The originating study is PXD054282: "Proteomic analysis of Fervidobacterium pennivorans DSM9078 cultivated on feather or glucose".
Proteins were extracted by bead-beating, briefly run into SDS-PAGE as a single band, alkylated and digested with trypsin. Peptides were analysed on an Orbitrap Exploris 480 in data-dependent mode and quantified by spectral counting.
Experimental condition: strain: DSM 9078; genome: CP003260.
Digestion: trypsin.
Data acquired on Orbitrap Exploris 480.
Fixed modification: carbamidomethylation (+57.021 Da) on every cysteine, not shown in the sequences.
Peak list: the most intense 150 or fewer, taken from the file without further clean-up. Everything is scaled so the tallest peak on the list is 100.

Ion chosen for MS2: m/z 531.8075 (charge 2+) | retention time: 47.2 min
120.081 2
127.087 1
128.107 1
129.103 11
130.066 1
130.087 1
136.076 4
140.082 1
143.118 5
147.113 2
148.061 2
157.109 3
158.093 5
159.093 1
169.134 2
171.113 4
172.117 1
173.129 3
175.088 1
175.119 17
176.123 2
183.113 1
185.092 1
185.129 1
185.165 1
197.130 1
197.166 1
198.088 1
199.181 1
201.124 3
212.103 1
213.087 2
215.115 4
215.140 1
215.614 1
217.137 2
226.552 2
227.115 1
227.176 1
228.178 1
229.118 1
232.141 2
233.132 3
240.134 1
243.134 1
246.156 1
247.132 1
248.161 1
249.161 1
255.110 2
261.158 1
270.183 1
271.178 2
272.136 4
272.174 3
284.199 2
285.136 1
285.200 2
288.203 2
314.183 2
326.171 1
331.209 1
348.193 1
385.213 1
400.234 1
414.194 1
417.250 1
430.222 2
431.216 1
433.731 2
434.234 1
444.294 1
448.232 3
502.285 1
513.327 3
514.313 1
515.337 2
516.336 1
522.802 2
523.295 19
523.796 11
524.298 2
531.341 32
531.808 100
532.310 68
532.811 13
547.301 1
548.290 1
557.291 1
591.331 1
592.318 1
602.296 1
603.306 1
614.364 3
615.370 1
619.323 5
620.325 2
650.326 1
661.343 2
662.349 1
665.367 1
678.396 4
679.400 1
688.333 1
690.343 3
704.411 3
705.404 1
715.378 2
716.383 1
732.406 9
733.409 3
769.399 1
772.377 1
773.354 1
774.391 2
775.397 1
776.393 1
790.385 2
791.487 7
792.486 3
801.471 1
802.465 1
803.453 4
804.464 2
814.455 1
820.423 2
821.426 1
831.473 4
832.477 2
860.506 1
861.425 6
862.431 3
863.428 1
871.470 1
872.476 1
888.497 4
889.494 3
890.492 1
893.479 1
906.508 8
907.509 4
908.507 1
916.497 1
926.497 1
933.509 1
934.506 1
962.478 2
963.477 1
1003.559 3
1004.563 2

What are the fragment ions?
175.119 (y1 +R), 232.141 (y2 +G), 331.209 (y3 +V), 444.294 (y4 +L), 515.337 (y5 +A), 678.396 (y6 +Y), 791.487 (y7 +L), 906.508 (y8 +D), 272.136 (b2 +RD), 548.290 (b4 +LY), 619.323 (b5 +A), 732.406 (b6 +L), 831.473 (b7 +V), 888.497 (b8 +G), 157.109 (y1-H2O), 158.093 (y1-NH3), 215.115 (y2-NH3), 314.183 (y3-NH3), 255.110 (b2-NH3), 602.296 (b5-NH3), 715.378 (b6-NH3), 814.455 (b7-NH3), 871.470 (b8-NH3), 591.331 (a5), 704.411 (a6), 860.506 (a8), 522.802 (prec-H2O^2), 523.295 (prec-NH3^2), 531.808 (prec^2), 185.129 (int(AL)), 201.124 (int(DL-CO)), 229.118 (int(DL)), 270.183 (int(LVG)), 284.199 (int(ALV)), 348.193 (int(LYA)), 136.076 (immonium Y), 176.123 (y1 isotope), 516.336 (y5 isotope), 523.796 (prec-NH3^2 isotope), 524.298 (prec-NH3^2 2nd isotope), 532.310 (prec^2 isotope), 532.811 (prec^2 2nd isotope), 620.325 (b5 isotope), 679.400 (y6 isotope), 716.383 (b6-NH3 isotope), 733.409 (b6 isotope), 792.486 (y7 isotope), 832.477 (b7 isotope), 872.476 (b8-NH3 isotope), 889.494 (b8 isotope), 890.492 (b8 2nd isotope), 907.509 (y8 isotope), 908.507 (y8 2nd isotope)

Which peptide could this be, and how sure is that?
{"RDLYALVGR": "99%"}

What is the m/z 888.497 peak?
The peak at m/z 888.497 belongs to b8, i.e. the first 8 residues (RDLYALVG), charge 1+.

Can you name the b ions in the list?
b2, b4, b5, b6, b7 and b8.

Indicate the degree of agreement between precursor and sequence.
+2.1 ppm, based on a calculated m/z of 531.8064.